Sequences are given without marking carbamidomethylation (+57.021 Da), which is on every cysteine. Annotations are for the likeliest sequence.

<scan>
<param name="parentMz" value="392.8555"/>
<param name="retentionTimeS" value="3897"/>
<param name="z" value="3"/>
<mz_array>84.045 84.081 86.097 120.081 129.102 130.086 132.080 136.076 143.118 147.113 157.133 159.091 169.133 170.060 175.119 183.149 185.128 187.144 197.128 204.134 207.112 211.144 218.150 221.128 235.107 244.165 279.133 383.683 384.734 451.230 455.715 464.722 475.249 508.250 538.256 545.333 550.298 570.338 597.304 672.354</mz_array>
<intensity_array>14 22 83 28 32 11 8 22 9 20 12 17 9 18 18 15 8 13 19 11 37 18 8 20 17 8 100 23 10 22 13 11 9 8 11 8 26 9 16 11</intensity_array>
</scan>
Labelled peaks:
ion	m/z
y1 +K	147.113
y2 +G	204.134
y8^2	464.722
y9^2 +F	538.256
y1-18	129.102
y1-17	130.086
y8-18^2	455.715
a2	221.128
imm E-18	84.045
imm K-17	84.081
imm L/I	86.097
imm F	120.081
Candidate: TFEDHELTGK
Probability: 90%
Mods: none | Formula: C51H77N13O19 | Calculated monoisotopic mass: 1175.5459 Da | Precursor error: -1.0 ppm | Neutral mass: 1175.545 Da | Order not fixed by the main ion series: E3-T8

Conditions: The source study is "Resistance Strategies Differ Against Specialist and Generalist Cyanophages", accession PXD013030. Sample conditions: organism: Synechococcus; treatment: cyanophage infection. Proteins were subjected to digestion with trypsin. MS instrument: Q Exactive | fragmentation: HCD.